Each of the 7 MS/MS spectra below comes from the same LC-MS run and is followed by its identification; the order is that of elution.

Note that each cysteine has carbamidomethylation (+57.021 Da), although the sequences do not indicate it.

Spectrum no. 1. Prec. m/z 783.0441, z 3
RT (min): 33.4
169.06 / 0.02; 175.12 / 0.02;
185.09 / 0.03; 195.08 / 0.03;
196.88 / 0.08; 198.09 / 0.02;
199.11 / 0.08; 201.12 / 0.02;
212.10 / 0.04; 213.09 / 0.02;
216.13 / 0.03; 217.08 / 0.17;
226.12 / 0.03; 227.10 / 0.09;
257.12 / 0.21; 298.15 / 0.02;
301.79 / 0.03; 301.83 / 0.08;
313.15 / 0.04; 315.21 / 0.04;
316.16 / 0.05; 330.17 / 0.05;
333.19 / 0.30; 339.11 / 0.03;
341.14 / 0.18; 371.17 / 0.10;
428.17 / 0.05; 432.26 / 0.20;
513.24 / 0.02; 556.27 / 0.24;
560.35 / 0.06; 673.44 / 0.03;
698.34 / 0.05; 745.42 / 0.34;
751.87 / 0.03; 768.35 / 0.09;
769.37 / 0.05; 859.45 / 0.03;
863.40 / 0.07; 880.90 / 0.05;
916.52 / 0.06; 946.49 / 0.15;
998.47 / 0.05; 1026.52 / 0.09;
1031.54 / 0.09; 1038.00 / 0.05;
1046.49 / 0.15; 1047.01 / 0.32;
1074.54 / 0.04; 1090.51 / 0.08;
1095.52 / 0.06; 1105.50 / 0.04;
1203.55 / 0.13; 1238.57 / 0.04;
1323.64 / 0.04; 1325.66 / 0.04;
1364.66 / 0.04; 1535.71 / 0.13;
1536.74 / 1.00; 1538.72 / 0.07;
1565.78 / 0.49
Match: AANPENSKPDYEDENLKVWK, probability 90%
Fragment assignments: 333.19 y2, 257.12 b3, 432.26 y3, 1535.71 y12, 1031.54 y8, 768.35 y12++, 560.35 y4, 916.52 y7, 316.16 y2-NH3, 1323.64 y10, 673.44 y5

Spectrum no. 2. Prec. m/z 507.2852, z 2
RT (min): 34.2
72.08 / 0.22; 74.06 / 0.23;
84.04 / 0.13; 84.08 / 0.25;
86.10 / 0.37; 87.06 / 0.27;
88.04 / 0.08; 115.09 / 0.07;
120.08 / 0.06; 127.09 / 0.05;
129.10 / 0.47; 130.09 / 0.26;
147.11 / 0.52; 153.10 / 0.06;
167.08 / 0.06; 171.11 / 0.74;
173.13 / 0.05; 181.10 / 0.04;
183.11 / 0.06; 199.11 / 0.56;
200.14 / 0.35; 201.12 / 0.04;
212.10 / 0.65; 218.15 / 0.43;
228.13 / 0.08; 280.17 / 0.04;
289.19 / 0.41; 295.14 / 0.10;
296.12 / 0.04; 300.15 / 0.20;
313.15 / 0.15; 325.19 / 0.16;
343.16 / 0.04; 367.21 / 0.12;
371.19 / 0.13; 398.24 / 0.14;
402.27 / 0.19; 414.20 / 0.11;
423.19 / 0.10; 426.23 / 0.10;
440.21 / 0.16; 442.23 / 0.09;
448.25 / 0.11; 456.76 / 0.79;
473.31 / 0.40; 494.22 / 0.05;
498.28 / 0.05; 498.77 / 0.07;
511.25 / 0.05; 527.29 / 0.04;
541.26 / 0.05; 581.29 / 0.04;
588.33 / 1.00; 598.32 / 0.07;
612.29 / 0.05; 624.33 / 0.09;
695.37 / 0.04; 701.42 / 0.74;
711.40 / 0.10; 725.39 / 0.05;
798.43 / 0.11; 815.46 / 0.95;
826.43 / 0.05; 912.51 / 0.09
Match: TPNIDALAAK, probability 99%
Fragment assignments: 588.33 y6, 815.46 y8, 456.76 y9++, 171.11 a2, 701.42 y7, 212.10 int PN, 199.11 b2, 147.11 y1, 129.10 y1-H2O, 218.15 y2, 289.19 y3, 473.31 y5, 86.10 Imm-L/I, 200.14 y2-H2O, 87.06 Imm-N, 130.09 y1-NH3, 84.08 Imm-K-NH3, 74.06 a1, 300.15 int IDA, 402.27 y4, 325.19 int PNI, 440.21 int PNID, 313.15 b3, 398.24 a4, 371.19 int DALA, 448.25 y9-NH3++, 798.43 y8-NH3, 414.20 int NIDA, 295.14 b3-H2O, 426.23 b4, 912.51 y9, 88.04 Imm-D, 228.13 int NI, 498.77 precursor-NH3++, 612.29 b6, 498.28 precursor-H2O++, 511.25 int PNIDA, 541.26 b5, 725.39 b7, 201.12 y2-NH3, 343.16 int NID, 181.10 b2-H2O, 296.12 b3-NH3

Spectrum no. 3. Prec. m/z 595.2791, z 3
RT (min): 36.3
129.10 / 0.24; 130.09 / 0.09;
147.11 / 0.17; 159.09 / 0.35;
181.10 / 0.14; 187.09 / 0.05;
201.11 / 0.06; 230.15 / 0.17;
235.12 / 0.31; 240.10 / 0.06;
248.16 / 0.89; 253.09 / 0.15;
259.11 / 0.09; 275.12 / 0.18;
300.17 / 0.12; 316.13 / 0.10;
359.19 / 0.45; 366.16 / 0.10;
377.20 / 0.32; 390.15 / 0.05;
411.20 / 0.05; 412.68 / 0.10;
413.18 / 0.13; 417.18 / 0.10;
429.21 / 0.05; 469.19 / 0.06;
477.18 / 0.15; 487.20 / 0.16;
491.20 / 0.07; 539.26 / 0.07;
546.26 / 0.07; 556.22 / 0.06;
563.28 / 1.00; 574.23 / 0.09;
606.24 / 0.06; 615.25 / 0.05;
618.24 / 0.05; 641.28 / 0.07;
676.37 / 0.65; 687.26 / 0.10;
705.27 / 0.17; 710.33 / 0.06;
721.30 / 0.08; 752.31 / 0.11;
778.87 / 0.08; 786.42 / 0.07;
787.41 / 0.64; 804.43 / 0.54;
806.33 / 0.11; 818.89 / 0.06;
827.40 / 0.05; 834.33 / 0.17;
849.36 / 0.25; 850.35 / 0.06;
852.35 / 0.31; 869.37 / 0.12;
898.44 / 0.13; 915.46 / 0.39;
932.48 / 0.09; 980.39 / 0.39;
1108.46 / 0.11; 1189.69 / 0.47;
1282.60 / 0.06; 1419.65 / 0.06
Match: MPHHDSFQQLWETK, probability 99%
Fragment assignments: 563.28 y4, 248.16 y2, 676.37 y5, 787.41 y6-NH3, 804.43 y6, 359.19 y3-H2O, 915.46 y7-NH3, 159.09 Imm-W, 377.20 y3, 235.12 int PH, 852.35 b7, 129.10 y1-H2O, 275.12 int HH, 705.27 b6, 834.33 b7-H2O, 147.11 y1, 230.15 y2-H2O, 487.20 int PHHD, 253.09 int HD, 477.18 int HHDS, 300.17 int LW, 1108.46 b9, 687.26 b6-H2O, 417.18 int WET, 366.16 b3, 316.13 int WE, 932.48 y7, 574.23 int PHHDS, 130.09 y1-NH3, 721.30 int PHHDSF, 786.42 y6-H2O, 546.26 y4-NH3, 201.11 a2, 618.24 b5, 390.15 int HHD, 411.20 int LWE-H2O, 429.21 int LWE

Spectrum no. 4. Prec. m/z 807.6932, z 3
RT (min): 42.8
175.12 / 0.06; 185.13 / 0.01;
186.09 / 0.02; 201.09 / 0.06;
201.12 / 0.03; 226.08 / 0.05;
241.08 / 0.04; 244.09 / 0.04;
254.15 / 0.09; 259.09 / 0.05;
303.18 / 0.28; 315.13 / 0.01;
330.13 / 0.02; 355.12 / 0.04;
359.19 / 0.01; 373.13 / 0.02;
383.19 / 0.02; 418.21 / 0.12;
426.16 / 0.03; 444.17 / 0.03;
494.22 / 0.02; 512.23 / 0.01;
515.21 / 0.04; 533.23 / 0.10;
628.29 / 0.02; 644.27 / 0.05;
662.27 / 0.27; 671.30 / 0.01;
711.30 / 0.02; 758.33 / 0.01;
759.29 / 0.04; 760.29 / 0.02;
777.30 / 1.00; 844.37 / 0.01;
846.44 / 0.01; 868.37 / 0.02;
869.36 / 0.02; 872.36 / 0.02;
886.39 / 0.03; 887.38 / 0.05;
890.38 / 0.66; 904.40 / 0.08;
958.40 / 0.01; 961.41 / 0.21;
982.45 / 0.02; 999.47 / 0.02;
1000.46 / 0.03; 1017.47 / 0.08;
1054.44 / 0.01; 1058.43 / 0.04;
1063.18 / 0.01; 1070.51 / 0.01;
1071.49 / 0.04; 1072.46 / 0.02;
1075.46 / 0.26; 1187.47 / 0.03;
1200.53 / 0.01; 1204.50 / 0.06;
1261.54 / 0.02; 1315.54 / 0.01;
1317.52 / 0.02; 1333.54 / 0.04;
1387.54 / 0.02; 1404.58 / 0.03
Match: ASLSTNNSELAEENAIDEDDGAR, probability 99%
Fragment assignments: 777.30 y7, 890.38 y8, 303.18 y3, 662.27 y6, 1075.46 y10, 961.41 y9, 418.21 y4, 533.23 y5, 254.15 b3-H2O, 1017.47 b10, 904.40 b9, 201.09 int AE, 1204.50 y11, 175.12 y1, 259.09 int EE, 644.27 y6-H2O, 226.08 int EN-H2O, 887.38 b9-NH3, 515.21 y5-H2O, 759.29 y7-H2O, 1058.43 y10-NH3, 355.12 int EEN-H2O, 1333.54 y12, 1071.49 b11-NH3, 244.09 int EN, 241.08 int EE-H2O, 1000.46 b10-NH3, 1404.58 y13, 886.39 b9-H2O, 1187.47 y11-NH3, 444.17 int AEEN, 201.12 int SL, 760.29 y7-NH3, 373.13 int EEN, 872.36 y8-H2O, 1387.54 y13-NH3, 999.47 b10-H2O, 330.13 int AEE, 186.09 int NA, 1315.54 y12-H2O, 185.13 int LA, 359.19 b4, 315.13 int ENA, 671.30 b7-NH3, 1200.53 b12-NH3, 1070.51 b11-H2O, 758.33 b8-NH3

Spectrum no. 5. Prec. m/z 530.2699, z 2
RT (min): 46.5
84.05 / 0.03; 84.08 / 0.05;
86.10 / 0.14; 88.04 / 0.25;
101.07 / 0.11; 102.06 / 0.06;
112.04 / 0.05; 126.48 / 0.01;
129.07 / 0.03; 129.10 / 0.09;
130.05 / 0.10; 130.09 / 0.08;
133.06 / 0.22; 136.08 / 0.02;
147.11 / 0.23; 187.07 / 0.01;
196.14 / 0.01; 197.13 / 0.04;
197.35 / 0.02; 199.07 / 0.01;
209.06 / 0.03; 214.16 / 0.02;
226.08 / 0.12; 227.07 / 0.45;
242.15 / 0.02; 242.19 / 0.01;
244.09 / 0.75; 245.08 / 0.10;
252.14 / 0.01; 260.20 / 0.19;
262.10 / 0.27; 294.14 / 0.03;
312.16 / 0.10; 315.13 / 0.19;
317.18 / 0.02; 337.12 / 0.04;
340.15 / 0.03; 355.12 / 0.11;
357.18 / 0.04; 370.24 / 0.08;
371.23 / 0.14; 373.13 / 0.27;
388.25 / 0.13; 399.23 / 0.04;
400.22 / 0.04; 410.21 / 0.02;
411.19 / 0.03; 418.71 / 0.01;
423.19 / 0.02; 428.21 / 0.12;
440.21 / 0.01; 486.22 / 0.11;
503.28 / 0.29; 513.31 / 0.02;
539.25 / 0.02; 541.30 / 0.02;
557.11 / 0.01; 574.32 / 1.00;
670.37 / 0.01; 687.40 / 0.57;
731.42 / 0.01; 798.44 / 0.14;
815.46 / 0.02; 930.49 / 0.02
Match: [Acetyl]-SDQLADQLK, probability 99%
Fragment assignments: 574.32 y5, 244.09 int DQ, 687.40 y6, 227.07 b2-H2O, 503.28 y4, 373.13 b3, 88.04 Imm-D, 147.11 y1, 260.20 y2, 315.13 int ADQ, 798.44 y7-NH3, 86.10 Imm-L/I, 371.23 y3-NH3, 388.25 y3, 428.21 int DQLA, 486.22 b4, 355.12 b3-H2O, 101.07 Imm-Q, 245.08 b2, 130.05 b1, 129.10 y1-H2O, 130.09 y1-NH3, 370.24 y3-H2O, 102.06 a1, 84.08 Imm-K-NH3, 357.18 int DQL, 399.23 y7-H2O++, 84.05 Imm-Q-NH3, 214.16 int QL-CO, 930.49 y8, 539.25 b5-H2O, 815.46 y7, 242.15 int QL, 670.37 y6-NH3, 242.19 y2-H2O, 187.07 int AD

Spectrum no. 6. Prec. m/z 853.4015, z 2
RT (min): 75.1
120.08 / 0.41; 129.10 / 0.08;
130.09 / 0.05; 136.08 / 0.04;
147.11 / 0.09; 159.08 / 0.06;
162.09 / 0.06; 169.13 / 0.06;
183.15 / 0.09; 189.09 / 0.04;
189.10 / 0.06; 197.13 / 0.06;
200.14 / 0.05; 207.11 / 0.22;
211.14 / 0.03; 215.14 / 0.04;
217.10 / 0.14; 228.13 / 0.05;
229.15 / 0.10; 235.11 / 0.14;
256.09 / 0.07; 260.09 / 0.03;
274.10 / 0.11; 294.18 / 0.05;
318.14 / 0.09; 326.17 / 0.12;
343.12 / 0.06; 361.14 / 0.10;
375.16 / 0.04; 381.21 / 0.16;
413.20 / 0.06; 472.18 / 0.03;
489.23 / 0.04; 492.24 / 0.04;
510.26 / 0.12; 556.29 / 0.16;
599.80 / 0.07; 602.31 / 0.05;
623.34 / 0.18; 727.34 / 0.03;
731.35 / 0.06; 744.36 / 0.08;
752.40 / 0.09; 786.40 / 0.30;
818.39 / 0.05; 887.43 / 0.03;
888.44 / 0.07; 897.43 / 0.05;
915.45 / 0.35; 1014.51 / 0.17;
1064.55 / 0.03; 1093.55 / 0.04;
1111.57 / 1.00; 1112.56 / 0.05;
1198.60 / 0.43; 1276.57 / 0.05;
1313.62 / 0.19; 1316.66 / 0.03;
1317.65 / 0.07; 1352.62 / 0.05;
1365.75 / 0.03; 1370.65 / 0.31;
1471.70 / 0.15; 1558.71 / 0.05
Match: FSTGDSPVEYLESFK, probability 99%
Fragment assignments: 1111.57 y9, 1198.60 y10, 120.08 Imm-F, 915.45 y7, 1370.65 y12, 786.40 y6, 207.11 a2, 1313.62 y11, 623.34 y5, 1014.51 y8, 556.29 y9++, 381.21 y3, 1471.70 y13, 235.11 b2, 217.10 b2-H2O, 510.26 y4, 326.17 int PVE, 274.10 int TGD, 361.14 int STGD, 318.14 b3-H2O, 147.11 y1, 129.10 y1-H2O, 599.80 y10++, 256.09 int TGD-H2O, 197.13 int PV, 413.20 int SPVE, 159.08 int TG, 169.13 int PV-CO, 1352.62 y12-H2O, 130.09 y1-NH3, 294.18 y2, 1558.71 y14, 897.43 y7-H2O, 136.08 Imm-Y, 189.09 int ST, 1093.55 y9-H2O, 489.23 int PVEY, 492.24 y4-H2O, 375.16 b4-H2O, 727.34 y13-H2O++, 260.09 int GDS

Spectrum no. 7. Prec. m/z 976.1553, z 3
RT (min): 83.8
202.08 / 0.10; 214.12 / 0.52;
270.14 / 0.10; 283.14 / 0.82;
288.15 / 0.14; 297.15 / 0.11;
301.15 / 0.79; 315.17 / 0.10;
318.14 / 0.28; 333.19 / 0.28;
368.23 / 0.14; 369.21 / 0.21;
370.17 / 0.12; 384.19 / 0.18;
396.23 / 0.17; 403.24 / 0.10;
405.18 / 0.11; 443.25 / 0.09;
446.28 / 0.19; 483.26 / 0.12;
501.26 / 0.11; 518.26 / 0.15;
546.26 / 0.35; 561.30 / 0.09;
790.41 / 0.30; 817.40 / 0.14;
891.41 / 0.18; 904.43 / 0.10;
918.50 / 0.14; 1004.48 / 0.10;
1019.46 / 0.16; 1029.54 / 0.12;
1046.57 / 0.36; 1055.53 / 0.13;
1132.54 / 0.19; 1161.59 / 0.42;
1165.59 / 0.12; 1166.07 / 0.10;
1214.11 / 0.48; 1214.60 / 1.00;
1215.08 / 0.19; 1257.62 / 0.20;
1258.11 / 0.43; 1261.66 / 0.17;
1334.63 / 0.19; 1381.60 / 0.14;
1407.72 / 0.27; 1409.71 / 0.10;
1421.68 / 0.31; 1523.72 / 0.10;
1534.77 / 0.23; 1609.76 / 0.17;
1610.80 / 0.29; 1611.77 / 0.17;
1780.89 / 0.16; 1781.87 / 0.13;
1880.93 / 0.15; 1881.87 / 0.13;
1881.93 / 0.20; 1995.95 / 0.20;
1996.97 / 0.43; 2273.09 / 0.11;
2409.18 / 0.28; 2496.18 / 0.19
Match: VNSISPGYIDTGLSDFVDQKTQDLWK, probability 99%
Fragment assignments: 283.14 b3-H2O, 301.15 b3, 214.12 b2, 1996.97 y17 M+1, 1161.59 y9, 1046.57 y8, 546.26 int PGYID, 790.41 y6, 333.19 y2, 2409.18 y21-NH3, 318.14 int PGY, 1407.72 y11, 1995.95 y17, 446.28 y3, 2496.18 y22-NH3, 396.23 b4-H2O, 1609.76 y13, 288.15 int SIS, 918.50 y7, 1029.54 y8-NH3, 483.26 b5-H2O, 297.15 int NSI-H2O, 405.18 int SPGY, 501.26 b5, 315.17 int NSI, 270.14 int SIS-H2O, 561.30 y4

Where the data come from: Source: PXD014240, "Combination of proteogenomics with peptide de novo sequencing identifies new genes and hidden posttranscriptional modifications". Organism(s): Sordaria macrospora. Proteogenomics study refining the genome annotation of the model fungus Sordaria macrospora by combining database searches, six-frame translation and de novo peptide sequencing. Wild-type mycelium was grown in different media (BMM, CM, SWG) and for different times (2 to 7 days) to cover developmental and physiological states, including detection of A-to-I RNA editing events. The sample: strain: R19027 (wild type); genotype: wild type; genome: PRJNA391581; material: mycelium; time: 7 days; medium: BMM liquid medium; method: trypsin digestion, pH 8. Digestion: trypsin.